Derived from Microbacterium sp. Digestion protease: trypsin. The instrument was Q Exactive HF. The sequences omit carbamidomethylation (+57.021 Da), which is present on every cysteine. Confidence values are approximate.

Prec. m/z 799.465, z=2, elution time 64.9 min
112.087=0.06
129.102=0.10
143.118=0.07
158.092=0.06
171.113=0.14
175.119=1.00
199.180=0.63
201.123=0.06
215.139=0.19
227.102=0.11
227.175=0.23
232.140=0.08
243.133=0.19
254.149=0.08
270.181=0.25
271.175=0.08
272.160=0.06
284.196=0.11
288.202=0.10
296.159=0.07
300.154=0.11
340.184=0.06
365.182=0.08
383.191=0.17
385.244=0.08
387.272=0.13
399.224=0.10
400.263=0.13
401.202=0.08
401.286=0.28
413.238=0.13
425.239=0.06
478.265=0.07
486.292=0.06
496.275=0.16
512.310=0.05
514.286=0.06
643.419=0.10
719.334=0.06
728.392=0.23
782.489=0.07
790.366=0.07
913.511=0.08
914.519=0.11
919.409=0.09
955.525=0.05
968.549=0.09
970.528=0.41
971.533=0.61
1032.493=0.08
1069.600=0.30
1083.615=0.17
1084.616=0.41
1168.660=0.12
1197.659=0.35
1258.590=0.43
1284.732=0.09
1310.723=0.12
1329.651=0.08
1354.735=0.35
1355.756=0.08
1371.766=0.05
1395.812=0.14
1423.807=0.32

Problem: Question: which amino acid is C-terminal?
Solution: Arginine (R)

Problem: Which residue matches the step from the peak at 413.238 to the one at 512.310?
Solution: With a residue mass of 99.068, valine (V) matches the gap of 99.072.

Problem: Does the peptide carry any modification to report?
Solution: No.

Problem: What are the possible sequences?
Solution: IIGEVTADRLEILR
Conf.: almost certain, 99%

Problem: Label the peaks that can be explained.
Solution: 112.087 -> R-NH3 immonium, 158.092 -> y1-NH3, 175.119 -> y1, 199.180 -> a2, 201.123 -> int. VT, 215.139 -> int. LE-CO, 227.175 -> b2, 243.133 -> int. LE, 254.149 -> int. VTA-H2O, 271.175 -> y2-NH3, 272.160 -> int. VTA, 284.196 -> b3, 288.202 -> y2, 300.154 -> int. IGE, 385.244 -> a4, 399.224 -> int. IGEV, 401.202 -> int. EVTA, 401.286 -> y3, 413.238 -> b4, 478.265 -> b9++, 512.310 -> b5, 643.419 -> y5, 782.489 -> y6-NH3, 955.525 -> b9, 968.549 -> y8-NH3, 1069.600 -> y9-NH3, 1168.660 -> y10-NH3, 1197.659 -> b11, 1310.723 -> b12, 1354.735 -> y12-NH3, 1371.766 -> y12, 1395.812 -> a13, 1423.807 -> b13
Likely interfering peptide: GLVAPEIEAVESGDGR, charge 2, m/z 799.91; its peaks: 171.113 -> b2, 232.140 -> y2, 270.181 -> b3, 719.334 -> y7, 790.366 -> y8, 919.409 -> y9, 1032.493 -> y10, 1258.590 -> y12